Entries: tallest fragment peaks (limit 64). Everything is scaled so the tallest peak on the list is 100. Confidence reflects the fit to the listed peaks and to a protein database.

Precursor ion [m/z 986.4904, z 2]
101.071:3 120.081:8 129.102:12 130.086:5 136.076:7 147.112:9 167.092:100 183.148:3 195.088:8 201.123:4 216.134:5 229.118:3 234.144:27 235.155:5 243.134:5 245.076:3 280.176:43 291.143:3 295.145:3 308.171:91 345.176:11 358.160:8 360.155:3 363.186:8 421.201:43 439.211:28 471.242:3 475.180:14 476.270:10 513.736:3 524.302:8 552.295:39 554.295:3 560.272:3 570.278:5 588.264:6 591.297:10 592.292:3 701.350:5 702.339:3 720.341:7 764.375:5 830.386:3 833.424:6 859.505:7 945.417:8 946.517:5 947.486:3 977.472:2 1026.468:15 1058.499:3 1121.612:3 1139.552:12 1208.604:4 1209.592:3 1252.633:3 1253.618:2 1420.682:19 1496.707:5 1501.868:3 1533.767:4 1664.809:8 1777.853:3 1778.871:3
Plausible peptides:
1) H(+57.02)LMLPDFDLLEDIESK	likely
2) (+57.02)-HLMLPDFDLLEDIESK	long shot
Same sequence; the site is what is uncertain.
Ion assignments for the leading candidate: 120.081 -> imm F; 129.102 -> y1-H2O; 130.086 -> y1-NH3; 147.112 -> y1; 167.092 -> a1; 201.123 -> internal DL-CO; 216.134 -> y2-H2O; 229.118 -> internal DL; 234.144 -> y2; 243.134 -> internal LE; 245.076 -> internal ED; 280.176 -> a2; 308.171 -> b2; 345.176 -> y3-H2O; 358.160 -> internal LED; 360.155 -> internal PDF; 363.186 -> y3; 421.201 -> b3-H2O; 439.211 -> b3; 471.242 -> internal DLLE; 475.180 -> internal PDFD; 476.270 -> y4; 513.736 -> b8++; 524.302 -> a4; 552.295 -> b4; 570.278 -> b9++; 588.264 -> internal PDFDL; 591.297 -> y5; 701.350 -> internal PDFDLL; 720.341 -> y6; 764.375 -> b6; 833.424 -> y7; 1026.468 -> b8; 1139.552 -> b9; 1208.604 -> y10; 1252.633 -> b10; 1420.682 -> y12; 1496.707 -> b12; 1533.767 -> y13; 1664.809 -> y14

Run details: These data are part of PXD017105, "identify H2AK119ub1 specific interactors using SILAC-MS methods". Taxonomy: Homo sapiens. Sample conditions: strain: HEK293T; material: nuclear extract pull-down; extract: mononucleosome pull-down, in-gel digest; bait: H2AK119ub1 mononucleosome and unmodified H2A mononucleosome mixed. Digestion protease: trypsin. Instrument = Q Exactive; fragmentation = HCD.